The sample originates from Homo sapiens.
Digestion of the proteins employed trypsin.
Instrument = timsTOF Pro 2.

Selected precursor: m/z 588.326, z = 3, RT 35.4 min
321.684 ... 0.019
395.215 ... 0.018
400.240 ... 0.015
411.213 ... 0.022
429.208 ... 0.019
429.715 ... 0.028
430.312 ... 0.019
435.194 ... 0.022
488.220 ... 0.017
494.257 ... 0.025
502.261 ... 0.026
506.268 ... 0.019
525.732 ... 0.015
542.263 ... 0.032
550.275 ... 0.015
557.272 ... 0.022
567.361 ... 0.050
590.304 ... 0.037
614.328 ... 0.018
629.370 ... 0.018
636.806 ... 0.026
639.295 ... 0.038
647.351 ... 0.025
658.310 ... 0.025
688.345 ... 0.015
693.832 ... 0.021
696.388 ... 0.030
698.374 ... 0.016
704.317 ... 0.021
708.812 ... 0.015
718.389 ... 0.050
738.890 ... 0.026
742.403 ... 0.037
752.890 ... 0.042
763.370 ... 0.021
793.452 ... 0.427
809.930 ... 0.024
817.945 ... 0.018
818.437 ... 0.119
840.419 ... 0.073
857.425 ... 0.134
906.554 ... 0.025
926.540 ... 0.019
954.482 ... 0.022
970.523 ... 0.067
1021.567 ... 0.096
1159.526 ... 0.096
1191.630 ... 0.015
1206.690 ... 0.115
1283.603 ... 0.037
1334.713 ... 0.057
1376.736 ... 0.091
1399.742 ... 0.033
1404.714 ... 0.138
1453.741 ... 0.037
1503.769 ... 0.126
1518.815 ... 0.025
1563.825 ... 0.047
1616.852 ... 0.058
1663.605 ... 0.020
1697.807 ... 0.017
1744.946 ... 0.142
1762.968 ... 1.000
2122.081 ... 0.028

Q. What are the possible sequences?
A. KAEVEGKDLPEHAVLK (99%)

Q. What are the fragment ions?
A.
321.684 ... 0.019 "?"
395.215 ... 0.018 "?"
400.240 ... 0.015 "?"
411.213 ... 0.022 "?"
429.208 ... 0.019 "?"
429.715 ... 0.028 "?"
430.312 ... 0.019 "?"
435.194 ... 0.022 "?"
488.220 ... 0.017 "?"
494.257 ... 0.025 "?"
502.261 ... 0.026 "?"
506.268 ... 0.019 "?"
525.732 ... 0.015 "?"
542.263 ... 0.032 "?"
550.275 ... 0.015 "?"
557.272 ... 0.022 "?"
567.361 ... 0.050 "y5"
590.304 ... 0.037 "b11-NH3 2+"
614.328 ... 0.018 "?"
629.370 ... 0.018 "?"
636.806 ... 0.026 "?"
639.295 ... 0.038 "?"
647.351 ... 0.025 "int(PEHAVL)"
658.310 ... 0.025 "?"
688.345 ... 0.015 "?"
693.832 ... 0.021 "?"
696.388 ... 0.030 "?"
698.374 ... 0.016 "?"
704.317 ... 0.021 "?"
708.812 ... 0.015 "?"
718.389 ... 0.050 "?"
738.890 ... 0.026 "?"
742.403 ... 0.037 "b7"
752.890 ... 0.042 "?"
763.370 ... 0.021 "?"
793.452 ... 0.427 "y7"
809.930 ... 0.024 "?"
817.945 ... 0.018 "y15 2+"
818.437 ... 0.119 "?"
840.419 ... 0.073 "b8-NH3"
857.425 ... 0.134 "b8"
906.554 ... 0.025 "y8"
926.540 ... 0.019 "?"
954.482 ... 0.022 "?"
970.523 ... 0.067 "b9"
1021.567 ... 0.096 "y9"
1159.526 ... 0.096 "?"
1191.630 ... 0.015 "?"
1206.690 ... 0.115 "y11"
1283.603 ... 0.037 "?"
1334.713 ... 0.057 "?"
1376.736 ... 0.091 "?"
1399.742 ... 0.033 "?"
1404.714 ... 0.138 "b13"
1453.741 ... 0.037 "?"
1503.769 ... 0.126 "b14"
1518.815 ... 0.025 "?"
1563.825 ... 0.047 "y14"
1616.852 ... 0.058 "b15"
1663.605 ... 0.020 "?"
1697.807 ... 0.017 "?"
1744.946 ... 0.142 "?"
1762.968 ... 1.000 "parent"
2122.081 ... 0.028 "?"